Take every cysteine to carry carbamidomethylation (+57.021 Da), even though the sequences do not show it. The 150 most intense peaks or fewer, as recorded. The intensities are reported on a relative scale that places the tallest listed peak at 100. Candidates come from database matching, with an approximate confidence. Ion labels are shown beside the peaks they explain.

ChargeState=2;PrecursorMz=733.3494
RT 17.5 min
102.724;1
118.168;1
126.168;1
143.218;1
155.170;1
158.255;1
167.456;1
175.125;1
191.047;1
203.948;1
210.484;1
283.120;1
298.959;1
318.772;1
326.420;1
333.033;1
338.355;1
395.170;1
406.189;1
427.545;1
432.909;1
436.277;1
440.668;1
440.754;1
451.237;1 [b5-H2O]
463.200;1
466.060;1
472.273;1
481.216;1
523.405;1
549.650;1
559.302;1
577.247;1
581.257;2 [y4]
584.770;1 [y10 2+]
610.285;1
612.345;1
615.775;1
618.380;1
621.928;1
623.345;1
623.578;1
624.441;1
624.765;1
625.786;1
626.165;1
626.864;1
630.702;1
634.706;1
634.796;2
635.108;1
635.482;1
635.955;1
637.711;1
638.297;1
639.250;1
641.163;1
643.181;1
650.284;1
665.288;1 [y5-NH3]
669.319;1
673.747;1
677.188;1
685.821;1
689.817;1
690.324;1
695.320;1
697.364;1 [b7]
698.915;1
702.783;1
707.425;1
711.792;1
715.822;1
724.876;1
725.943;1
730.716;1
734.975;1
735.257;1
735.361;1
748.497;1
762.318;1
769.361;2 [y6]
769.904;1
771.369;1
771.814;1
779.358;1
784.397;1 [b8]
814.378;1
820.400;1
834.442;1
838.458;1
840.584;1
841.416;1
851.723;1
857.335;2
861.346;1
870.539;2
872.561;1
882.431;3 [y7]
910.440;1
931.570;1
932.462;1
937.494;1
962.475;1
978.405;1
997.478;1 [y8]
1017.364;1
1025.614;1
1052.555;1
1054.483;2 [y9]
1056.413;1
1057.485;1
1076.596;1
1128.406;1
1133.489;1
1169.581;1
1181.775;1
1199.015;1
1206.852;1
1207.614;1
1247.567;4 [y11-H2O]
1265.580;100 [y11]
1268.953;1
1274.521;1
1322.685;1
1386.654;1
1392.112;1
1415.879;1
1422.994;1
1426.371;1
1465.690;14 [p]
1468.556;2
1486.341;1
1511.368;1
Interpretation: SIPNGDLSTENYR (good)
Mods: none | Formula: C61H96N18O24 | Error: -0.2 ppm | Cleavages seen: 8 of 12 | Measured neutral mass: 1464.684 Da

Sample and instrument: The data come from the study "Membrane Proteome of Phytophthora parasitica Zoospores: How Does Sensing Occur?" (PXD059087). organism=Phytophthora nicotianae. Digestion: trypsin. Data were collected on timsTOF Pro.